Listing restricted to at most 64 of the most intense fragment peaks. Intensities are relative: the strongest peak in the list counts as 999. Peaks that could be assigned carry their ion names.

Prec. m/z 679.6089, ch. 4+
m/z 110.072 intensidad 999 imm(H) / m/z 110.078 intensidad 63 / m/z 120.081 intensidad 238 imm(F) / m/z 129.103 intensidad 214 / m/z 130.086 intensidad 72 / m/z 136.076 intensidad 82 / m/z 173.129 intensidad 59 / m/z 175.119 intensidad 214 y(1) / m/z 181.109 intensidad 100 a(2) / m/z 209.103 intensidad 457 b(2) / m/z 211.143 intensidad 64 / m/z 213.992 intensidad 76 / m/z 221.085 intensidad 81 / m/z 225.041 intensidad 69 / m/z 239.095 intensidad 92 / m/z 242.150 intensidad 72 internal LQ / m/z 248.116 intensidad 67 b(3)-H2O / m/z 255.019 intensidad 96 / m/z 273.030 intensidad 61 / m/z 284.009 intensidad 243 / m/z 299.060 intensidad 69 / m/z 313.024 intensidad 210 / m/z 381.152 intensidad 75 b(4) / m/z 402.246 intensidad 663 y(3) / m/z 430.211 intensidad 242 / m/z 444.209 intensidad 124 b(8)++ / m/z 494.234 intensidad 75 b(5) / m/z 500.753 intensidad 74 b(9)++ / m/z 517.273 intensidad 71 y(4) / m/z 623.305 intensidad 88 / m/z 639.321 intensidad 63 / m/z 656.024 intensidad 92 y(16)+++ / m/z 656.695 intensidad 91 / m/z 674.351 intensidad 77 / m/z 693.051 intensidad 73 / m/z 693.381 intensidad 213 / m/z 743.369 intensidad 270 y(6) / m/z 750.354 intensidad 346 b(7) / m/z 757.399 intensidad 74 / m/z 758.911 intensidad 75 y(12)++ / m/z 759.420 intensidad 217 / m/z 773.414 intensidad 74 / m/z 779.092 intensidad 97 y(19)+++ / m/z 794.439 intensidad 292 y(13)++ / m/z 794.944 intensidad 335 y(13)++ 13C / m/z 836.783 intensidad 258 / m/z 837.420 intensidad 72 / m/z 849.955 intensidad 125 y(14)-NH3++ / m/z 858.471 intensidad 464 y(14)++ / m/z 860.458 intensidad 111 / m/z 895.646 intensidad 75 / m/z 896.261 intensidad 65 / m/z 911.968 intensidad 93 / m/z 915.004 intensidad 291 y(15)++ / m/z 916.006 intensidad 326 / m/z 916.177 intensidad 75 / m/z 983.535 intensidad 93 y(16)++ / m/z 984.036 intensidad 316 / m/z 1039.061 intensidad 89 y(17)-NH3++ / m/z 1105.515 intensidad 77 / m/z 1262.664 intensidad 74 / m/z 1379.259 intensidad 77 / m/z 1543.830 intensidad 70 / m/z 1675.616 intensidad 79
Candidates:
  HAGDLQQHLQAMFILLRPEDNIR	99%
Modified residues: none; Chemical formula: C119H191N37O34S; Calculated mass: 2714.4075 Da; Error: -0.4 ppm; Share of listed intensity explained: 56%; Backbone bonds with an ion: 12 of 22; Order not shown by the fragments: H1-A2, G3-D4, M12-R17, P18-E19, N21-I22

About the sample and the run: The sample is from Homo sapiens. Protease used: trypsin. The spectra were recorded with HCD fragmentation.